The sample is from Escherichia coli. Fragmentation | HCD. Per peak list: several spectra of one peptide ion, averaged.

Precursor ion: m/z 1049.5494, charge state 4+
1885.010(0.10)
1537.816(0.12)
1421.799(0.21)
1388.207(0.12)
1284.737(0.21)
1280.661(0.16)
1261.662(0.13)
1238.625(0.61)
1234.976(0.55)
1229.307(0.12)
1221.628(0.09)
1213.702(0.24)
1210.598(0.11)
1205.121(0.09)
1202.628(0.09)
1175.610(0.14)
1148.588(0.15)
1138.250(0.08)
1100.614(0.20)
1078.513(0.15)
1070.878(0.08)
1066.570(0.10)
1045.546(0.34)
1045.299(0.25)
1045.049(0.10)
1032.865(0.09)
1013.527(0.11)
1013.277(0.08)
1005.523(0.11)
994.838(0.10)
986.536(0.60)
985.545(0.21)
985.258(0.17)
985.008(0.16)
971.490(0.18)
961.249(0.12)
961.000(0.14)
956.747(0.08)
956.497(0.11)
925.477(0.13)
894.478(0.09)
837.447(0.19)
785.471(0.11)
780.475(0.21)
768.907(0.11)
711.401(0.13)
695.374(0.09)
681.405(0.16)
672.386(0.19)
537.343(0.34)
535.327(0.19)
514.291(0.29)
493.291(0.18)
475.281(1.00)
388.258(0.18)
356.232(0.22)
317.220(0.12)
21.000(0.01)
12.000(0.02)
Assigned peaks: 317.220 = y3, 388.258 = y4, 535.327 = y5, 672.386 = y6, 785.471 = y7, 1100.614 = y10, 1213.702 = y11, 1284.737 = y12, 1421.799 = y13, 711.401 = y13++, 837.447 = y15++, 986.536 = y26+++, 1202.628 = y32+++, 1234.976 = y33+++, 1280.661 = y34+++, 356.232 = b4, 493.291 = b5, 1066.570 = b10, 1238.625 = b12, 1148.588 = b21++, 1205.121 = b22++, 1261.662 = b23++, 925.477 = b25+++, 994.838 = b27+++, 1070.878 = b29+++, 475.281 = b5-H2O, 1045.049 = precursor-H2O++++, 1045.299 = precursor-NH3++++, 1045.546 = precursor-NH3++++ isotope
Candidate peptides:
1. LGGKHPTFVEGDIRNEALMTEILHDHAIDTVIHFAGLK: near certain, 99%
Mods: none
Formula: C188H296N52O55S
Monoisotopic mass: 4194.1684 Da
Share of listed intensity explained: 64%
Bond coverage: 18 of 37
Protein: UDP-glucose 4-epimerase (galE, P09147)
Protein positions: 47-84
Stretches of unproven order: L1-K4, T7-E10, G11-D12, I13-E21, H24-D25, T30-V31, G36-K38